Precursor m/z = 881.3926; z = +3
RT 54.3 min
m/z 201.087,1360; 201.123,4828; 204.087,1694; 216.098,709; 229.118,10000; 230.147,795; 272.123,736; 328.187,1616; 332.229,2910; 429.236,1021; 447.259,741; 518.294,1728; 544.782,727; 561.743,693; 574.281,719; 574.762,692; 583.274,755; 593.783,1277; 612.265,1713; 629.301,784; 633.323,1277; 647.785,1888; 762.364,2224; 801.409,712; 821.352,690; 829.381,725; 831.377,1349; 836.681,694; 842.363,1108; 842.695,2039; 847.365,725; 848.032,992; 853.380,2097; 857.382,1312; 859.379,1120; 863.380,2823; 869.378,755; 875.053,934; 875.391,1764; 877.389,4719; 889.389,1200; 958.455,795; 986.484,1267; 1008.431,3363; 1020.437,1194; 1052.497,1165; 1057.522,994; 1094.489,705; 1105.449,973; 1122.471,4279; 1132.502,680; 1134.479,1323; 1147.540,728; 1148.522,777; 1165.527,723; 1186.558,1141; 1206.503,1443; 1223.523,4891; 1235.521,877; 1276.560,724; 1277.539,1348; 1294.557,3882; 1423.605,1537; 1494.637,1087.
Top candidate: VEVTK[+162.0528]DEGQAEATNMDEDADGKK
Confidence: fairly confident, 90%
Modifications: a hexose on K5; Elemental formula: C105H172N28O49S; Backbone bonds with an ion: 15 of 22; Precursor neutral mass: 2641.156 Da
What each peak is:
m/z 201.087,1360 <int. AE>; 201.123,4828 <a2+>; 204.087,1694 <unknown>; 216.098,709 <int. TN>; 229.118,10000 <b2+>; 230.147,795 <unknown>; 272.123,736 <int. AEA>; 328.187,1616 <b3+>; 332.229,2910 <y3+>; 429.236,1021 <b4+>; 447.259,741 <y4+>; 518.294,1728 <y5+>; 544.782,727 <unknown>; 561.743,693 <y10++>; 574.281,719 <unknown>; 574.762,692 <b9++>; 583.274,755 <unknown>; 593.783,1277 <unknown>; 612.265,1713 <y11++>; 629.301,784 <unknown>; 633.323,1277 <y6+>; 647.785,1888 <y12++>; 762.364,2224 <y7+>; 801.409,712 <unknown>; 821.352,690 <unknown>; 829.381,725 <unknown>; 831.377,1349 <unknown>; 836.681,694 <unknown>; 842.363,1108 <unknown>; 842.695,2039 <unknown>; 847.365,725 <unknown>; 848.032,992 <unknown>; 853.380,2097 <unknown>; 857.382,1312 <unknown>; 859.379,1120 <y8-H2O+>; 863.380,2823 <unknown>; 869.378,755 <unknown>; 875.053,934 <unknown>; 875.391,1764 <precursor-H2O+++>; 877.389,4719 <y8+>; 889.389,1200 <unknown>; 958.455,795 <unknown>; 986.484,1267 <unknown>; 1008.431,3363 <y9+>; 1020.437,1194 <unknown>; 1052.497,1165 <unknown>; 1057.522,994 <unknown>; 1094.489,705 <unknown>; 1105.449,973 <y10-NH3+>; 1122.471,4279 <y10+>; 1132.502,680 <unknown>; 1134.479,1323 <unknown>; 1147.540,728 <unknown>; 1148.522,777 <b9+>; 1165.527,723 <unknown>; 1186.558,1141 <unknown>; 1206.503,1443 <y11-NH3+>; 1223.523,4891 <y11+>; 1235.521,877 <unknown>; 1276.560,724 <y12-H2O+>; 1277.539,1348 <y12-NH3+>; 1294.557,3882 <y12+>; 1423.605,1537 <y13+>; 1494.637,1087 <y14+>.

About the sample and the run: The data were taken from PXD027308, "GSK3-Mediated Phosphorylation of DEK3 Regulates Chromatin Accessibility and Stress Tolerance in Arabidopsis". Organism(s): Arabidopsis thaliana. The protein sample was treated with trypsin for digestion. Precursors were fragmented using HCD; instrument: Q Exactive.